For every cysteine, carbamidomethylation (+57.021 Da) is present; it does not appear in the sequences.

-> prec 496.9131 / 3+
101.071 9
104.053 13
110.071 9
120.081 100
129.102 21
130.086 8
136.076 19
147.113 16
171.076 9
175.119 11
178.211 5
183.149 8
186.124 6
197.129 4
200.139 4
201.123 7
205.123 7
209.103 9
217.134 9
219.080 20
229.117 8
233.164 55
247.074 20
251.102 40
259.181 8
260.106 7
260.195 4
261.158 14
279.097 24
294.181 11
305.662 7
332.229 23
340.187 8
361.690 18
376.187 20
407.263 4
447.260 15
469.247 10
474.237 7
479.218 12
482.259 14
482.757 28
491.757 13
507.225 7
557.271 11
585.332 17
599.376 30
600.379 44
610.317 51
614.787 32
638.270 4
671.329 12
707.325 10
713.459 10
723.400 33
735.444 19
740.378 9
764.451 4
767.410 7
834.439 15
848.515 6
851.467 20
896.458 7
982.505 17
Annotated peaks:
y(1)	147.113
y(3)	332.229
y(4)	447.260
y(5)	610.317
y(5)^2	305.662
y(6)	723.400
y(7)	851.467
y(8)	982.505
y(8)^2	491.757
y(9)^2	557.271
y(10)^2	614.787
y(11)^2	671.329
b(2)	261.158
b(3)	376.187
b(4)	507.225
b(5)	638.270
y(1)-H2O	129.102
y(1)-NH3	130.086
y(7)-NH3	834.439
y(8)-H2O^2	482.757
a(2)	233.164
int GK	186.124
int LD-CO	201.123
int DM-CO	219.080
int LD	229.117
int DM	247.074
int YD-CO	251.102
int MQ	260.106
int YD	279.097
immonium Q	101.071
immonium M	104.053
immonium F	120.081
immonium Y	136.076
Call: FLDMMQIYDGKK
Match probability: 99%
Close rivals: none
Modified residues: none
Chemical formula: C67H105N15O19S2
Mass error: +1.5 ppm
Cleavages seen: 10 of 11
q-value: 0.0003

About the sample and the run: Recorded for this sample: run type: standard; material: synthetic tryptic peptide pool. Peptides were fragmented with HCD and the spectra were recorded on Orbitrap Fusion ETD. The sample consists of synthetic peptides.